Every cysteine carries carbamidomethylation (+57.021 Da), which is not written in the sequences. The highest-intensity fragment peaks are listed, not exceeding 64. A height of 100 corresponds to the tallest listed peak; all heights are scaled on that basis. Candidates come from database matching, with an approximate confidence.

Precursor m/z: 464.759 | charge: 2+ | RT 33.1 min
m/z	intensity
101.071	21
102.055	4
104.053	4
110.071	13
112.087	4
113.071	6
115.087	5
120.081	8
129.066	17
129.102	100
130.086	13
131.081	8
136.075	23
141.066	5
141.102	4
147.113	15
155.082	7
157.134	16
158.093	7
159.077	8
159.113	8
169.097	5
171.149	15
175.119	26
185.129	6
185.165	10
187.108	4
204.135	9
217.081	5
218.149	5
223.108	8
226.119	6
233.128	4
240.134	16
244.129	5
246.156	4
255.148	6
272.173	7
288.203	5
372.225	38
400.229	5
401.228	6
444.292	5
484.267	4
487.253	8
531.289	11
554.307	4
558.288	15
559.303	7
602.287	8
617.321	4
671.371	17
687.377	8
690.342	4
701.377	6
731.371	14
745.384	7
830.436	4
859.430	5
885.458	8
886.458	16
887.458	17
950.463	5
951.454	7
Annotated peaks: 129.102 (y1-H2O) | 130.086 (y1-NH3) | 131.081 (a2) | 141.066 (b2-H2O) | 147.113 (y1) | 159.077 (b2) | 187.108 (y2-NH3) | 204.135 (y2) | 226.119 (int PAG) | 240.134 (b3-H2O) | 244.129 (y5++) | 372.225 (y4) | 487.253 (y5) | 558.288 (y6) | 671.371 (y7)
Assignment: ASVLADPAGK
P(correct): 99%
Other candidates: none
Modified residues: none | Molecular formula: C40H69N11O14 | Backbone bonds with an ion: 7 of 9 | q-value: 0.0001 | Protein match: Fumarate hydratase class I (fumA, Q1LL24) | Residues: 126-135 | Precursor neutral mass: 927.503 Da | Order not fixed by the main ion series: A1-S2, P7-A8

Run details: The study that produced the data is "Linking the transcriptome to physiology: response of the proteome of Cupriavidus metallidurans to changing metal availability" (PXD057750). The biological material was derived from Cupriavidus metallidurans CH34. Proteolytic enzyme: trypsin. Acquisition: HCD on Orbitrap Exploris 480.